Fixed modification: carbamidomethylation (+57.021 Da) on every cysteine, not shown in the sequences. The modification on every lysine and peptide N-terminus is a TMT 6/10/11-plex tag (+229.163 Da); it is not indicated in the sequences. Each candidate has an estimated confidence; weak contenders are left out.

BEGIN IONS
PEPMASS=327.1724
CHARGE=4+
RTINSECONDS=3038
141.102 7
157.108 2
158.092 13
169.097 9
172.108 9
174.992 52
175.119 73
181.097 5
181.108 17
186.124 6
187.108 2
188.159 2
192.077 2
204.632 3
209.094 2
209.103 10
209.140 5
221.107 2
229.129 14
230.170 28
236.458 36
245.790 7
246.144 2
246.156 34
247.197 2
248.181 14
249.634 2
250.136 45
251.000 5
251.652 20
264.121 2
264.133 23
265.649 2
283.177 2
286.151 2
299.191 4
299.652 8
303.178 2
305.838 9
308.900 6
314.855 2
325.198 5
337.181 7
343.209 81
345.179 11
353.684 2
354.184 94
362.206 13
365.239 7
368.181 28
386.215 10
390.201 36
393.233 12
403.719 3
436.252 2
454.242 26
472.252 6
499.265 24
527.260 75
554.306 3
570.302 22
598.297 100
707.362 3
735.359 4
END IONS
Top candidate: CHAHVEPAR
Confidence in the match: secure, 99%
Other candidates: none close
PTMs: only the fixed ones
Formula: C52[13C]4H89N18[15N]O15S
Theoretical neutral mass: 1304.6611 Da
Precursor neutral mass: 1304.660 Da
Fragment assignments: b3 at 598.297; y3 at 343.209; b2 at 527.260; y1 at 175.119; b1 at 390.201; y2 at 246.156; cleaved tag at 230.170; b4++ at 368.181; y4-H2O at 454.242; a2 at 499.265; b2++ at 264.133; a3 at 570.302; internal HA-CO at 181.108; y2-NH3 at 229.129; a1 at 362.206; y1-NH3 at 158.092; internal HA at 209.103; y3++ at 172.108; internal PA at 169.097; b3++ at 299.652; internal PA-CO at 141.102; b4+++ at 245.790; y4 at 472.252; y3-H2O at 325.198; b4 at 735.359; a4 at 707.362; y1-H2O at 157.108

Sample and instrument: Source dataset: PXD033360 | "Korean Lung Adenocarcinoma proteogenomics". Material from Homo sapiens was analysed. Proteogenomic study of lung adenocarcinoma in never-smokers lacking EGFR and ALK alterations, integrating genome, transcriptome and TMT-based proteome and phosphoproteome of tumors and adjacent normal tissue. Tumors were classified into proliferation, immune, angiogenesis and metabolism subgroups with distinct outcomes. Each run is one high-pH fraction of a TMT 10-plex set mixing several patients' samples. Sample details: material: lung tissue; clinical group: never-smoker lung adenocarcinoma without EGFR or ALK alteration; extract: tryptic peptides, high-pH reversed-phase fraction, global proteome; fraction: 19. Protease: trypsin. MS2 spectra: HCD, acquired on Q Exactive.